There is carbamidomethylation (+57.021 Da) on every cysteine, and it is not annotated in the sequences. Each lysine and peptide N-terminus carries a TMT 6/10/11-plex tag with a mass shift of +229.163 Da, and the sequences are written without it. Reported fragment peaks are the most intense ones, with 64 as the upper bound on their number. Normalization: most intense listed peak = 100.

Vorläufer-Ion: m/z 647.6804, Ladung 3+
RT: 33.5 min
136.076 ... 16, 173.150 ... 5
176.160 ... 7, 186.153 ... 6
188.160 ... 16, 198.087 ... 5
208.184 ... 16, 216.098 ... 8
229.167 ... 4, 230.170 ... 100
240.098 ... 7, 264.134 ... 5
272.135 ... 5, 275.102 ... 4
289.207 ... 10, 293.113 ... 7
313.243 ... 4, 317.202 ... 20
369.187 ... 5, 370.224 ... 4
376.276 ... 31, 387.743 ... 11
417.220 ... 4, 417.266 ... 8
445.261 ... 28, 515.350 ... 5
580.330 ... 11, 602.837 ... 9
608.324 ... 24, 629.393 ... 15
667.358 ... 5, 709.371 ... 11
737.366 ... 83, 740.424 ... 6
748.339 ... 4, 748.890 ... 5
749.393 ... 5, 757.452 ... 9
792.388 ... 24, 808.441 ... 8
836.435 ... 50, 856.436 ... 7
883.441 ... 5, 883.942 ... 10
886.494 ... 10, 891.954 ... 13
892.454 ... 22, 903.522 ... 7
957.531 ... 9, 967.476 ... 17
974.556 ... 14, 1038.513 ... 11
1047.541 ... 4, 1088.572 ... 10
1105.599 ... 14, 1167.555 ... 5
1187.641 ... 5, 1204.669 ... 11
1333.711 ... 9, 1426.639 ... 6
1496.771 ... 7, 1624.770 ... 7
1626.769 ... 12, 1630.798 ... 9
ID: SQYEVMAEQNRK - 0.99
Molecular formula: C77[13C]8H139N21[15N]2O26S | Calculated monoisotopic mass: 1940.0191 Da | Error: +0.1 ppm | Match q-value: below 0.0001 | Protein match: Keratin, type I cytoskeletal 19 (KRT19, P08727) | Protein positions: 254-265 | Protein's organism: Homo sapiens | Precursor neutral mass: 1940.019 Da | Order taken from the database: Q9-R11
Assignments: y(1) at 376.276, y(4)^2 at 387.743, y(5) at 903.522, y(6) at 974.556, y(7) at 1105.599, y(8) at 1204.669, y(8)^2 at 602.837, y(9) at 1333.711, y(9)^2 at 667.358, y(10) at 1496.771, y(10)^2 at 748.890, b(1) at 317.202, b(2) at 445.261, b(3) at 608.324, b(4) at 737.366, b(5) at 836.435, b(6) at 967.476, b(7) at 1038.513, b(8) at 1167.555, y(2)-NH3 at 515.350, y(3)-NH3 at 629.393, y(4)-NH3 at 757.452, y(5)-NH3 at 886.494, y(6)-NH3 at 957.531, y(7)-NH3 at 1088.572, y(8)-NH3 at 1187.641, a(1) at 289.207, a(2) at 417.266, a(3) at 580.330, a(4) at 709.371, a(5) at 808.441, int(YE-H2O) at 275.102, int(YE) at 293.113, immonium Y at 136.076, intact tag at 230.170, y(10)^2+i at 749.393

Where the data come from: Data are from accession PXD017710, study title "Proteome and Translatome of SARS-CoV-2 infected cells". Sample origin: Homo sapiens. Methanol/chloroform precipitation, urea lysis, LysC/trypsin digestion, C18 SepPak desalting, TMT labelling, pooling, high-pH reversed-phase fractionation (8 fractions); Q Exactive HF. Conditions of this sample: run type: fraction series; material: cells; fraction: 3. Digestion was done with trypsin. MS/MS on Q Exactive HF, fragmentation by HCD.